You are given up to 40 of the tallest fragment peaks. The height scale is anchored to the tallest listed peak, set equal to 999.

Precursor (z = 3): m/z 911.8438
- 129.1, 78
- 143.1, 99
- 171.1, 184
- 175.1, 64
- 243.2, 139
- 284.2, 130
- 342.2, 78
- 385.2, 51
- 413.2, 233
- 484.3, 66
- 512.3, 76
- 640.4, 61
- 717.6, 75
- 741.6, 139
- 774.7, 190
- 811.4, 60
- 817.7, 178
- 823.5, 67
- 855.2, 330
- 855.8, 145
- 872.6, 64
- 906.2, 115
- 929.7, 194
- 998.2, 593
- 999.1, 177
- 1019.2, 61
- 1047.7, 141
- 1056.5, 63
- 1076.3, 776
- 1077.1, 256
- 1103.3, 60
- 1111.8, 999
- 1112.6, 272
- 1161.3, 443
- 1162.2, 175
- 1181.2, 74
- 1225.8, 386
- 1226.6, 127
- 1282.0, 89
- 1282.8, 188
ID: not identified

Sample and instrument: The protein sample was treated with trypsin for digestion. Acquired on Orbitrap Fusion with HCD. Fragment masses are of low resolution, good to about 0.5 m/z.